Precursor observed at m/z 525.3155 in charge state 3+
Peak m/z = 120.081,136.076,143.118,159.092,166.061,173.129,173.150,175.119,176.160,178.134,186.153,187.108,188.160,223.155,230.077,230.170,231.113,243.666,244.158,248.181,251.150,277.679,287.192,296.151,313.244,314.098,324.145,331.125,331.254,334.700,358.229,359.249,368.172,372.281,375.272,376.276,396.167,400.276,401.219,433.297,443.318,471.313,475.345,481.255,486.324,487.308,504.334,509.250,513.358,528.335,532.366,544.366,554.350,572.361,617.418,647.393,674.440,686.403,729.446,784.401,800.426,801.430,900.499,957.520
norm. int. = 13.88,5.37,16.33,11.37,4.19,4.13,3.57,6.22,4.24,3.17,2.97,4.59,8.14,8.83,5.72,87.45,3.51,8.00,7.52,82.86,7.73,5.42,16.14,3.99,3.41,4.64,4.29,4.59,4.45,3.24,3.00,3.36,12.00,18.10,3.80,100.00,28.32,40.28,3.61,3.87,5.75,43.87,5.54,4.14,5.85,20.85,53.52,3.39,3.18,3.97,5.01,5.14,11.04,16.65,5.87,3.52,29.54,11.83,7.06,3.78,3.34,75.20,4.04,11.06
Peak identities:
mz,ion
376.276,y1 +K[TMT6plex]
504.334,y2 +Q
617.418,y3 +I
674.440,y4 +G
287.192,b1 +[TMT6plex]-G
400.276,b2 +I
471.313,b3 +A
572.361,b4 +T
686.403,b5 +N
801.430,b6 +D
900.499,b7 +V
957.520,b8 +G
359.249,y1-NH3
486.324,y2-H2O
487.308,y2-NH3
244.158,y2-NH3²⁺
554.350,b4-H2O
784.401,b6-NH3
372.281,a2
443.318,a3
544.366,a4
230.077,internal ND
331.125,internal TND
230.170,intact tag
Peptide: [TMT6plex]-GIATNDVGIQK[TMT6plex]
Confidence in the match: near certain
PTMs: a TMT 6/10/11-plex tag on the N-terminus and a TMT 6/10/11-plex tag on K11; Chemical formula: C63[13C]8H122N16[15N]2O21; Calculated monoisotopic mass: 1572.9241 Da; Explained intensity: 65%; Bonds covered: 10 of 10; Protein match: Electron transfer flavoprotein-ubiquinone oxidoreductase, mitochondrial (Etfdh, Q921G7); Residues: 212-222; Organism: Mus musculus; Neutral mass: 1572.925 Da

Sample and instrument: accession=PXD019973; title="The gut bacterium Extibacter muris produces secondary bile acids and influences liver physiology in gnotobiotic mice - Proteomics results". The origin of the sample is Mus musculus. For digestion, trypsin was used. Instrument: Q Exactive HF.